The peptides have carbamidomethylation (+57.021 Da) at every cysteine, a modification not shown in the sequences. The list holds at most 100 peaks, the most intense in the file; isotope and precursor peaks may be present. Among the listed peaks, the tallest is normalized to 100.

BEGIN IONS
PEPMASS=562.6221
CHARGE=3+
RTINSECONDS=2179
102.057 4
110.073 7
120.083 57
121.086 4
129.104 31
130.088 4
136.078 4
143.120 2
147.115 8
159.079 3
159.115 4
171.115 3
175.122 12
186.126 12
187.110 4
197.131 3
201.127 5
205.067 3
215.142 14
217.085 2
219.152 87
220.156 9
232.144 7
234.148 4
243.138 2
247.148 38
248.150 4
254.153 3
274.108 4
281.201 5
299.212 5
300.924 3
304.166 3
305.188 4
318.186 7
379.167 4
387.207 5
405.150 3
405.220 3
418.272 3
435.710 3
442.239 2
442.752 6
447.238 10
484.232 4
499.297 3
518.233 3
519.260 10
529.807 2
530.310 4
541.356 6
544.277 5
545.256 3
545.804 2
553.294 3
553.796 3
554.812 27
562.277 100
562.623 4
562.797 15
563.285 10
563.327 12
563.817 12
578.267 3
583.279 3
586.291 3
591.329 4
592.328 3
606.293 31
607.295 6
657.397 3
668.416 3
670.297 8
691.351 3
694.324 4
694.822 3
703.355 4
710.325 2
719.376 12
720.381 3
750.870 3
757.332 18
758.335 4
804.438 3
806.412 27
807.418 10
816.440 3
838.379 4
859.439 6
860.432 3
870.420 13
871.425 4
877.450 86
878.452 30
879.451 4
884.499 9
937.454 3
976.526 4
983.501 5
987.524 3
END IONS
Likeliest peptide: GKLSEGMILSGEHDGR
Estimated probability: 99%
Modified residues: none | Calculated mass: 1684.8203 Da | Error: +14.3 ppm | Bonds covered: 10 of 15 | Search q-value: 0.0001 | From protein: Methionine--tRNA ligase (metS, A0A1D2KGM5) | Location: 632-647 | Neutral mass: 1684.844 Da
Matched peaks:
y1	175.122
y2	232.144
y4	484.232
y6	670.297
y7	757.332
y7++	379.167
y8	870.420
y8++	435.710
y9	983.501
y11++	586.291
y13++	694.324
y14++	750.870
b2	186.126
b3	299.212
b7	703.355
b8	816.440
y15-NH3++	806.412
b3-H2O	281.201
p+++	562.623
immonium E	102.057
immonium H	110.073
y13++ 13C	694.822
y7 13C	758.335
y8 13C	871.425
Another precursor seems to contribute: FVASLSSQER (2+, m/z 562.30): b2 247.148, y2 304.166, b3 318.186, b4 405.220, y4 519.260, y5 606.293, y6 719.376, y8 877.450, y9 976.526

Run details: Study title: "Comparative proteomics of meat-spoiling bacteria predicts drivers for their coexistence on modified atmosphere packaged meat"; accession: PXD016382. Sample details: material: bacterial cells; medium: meat simulation medium; time: exponential growth phase. The proteins underwent trypsin digestion. Which instrument and fragmentation? Q Exactive HF-X and HCD.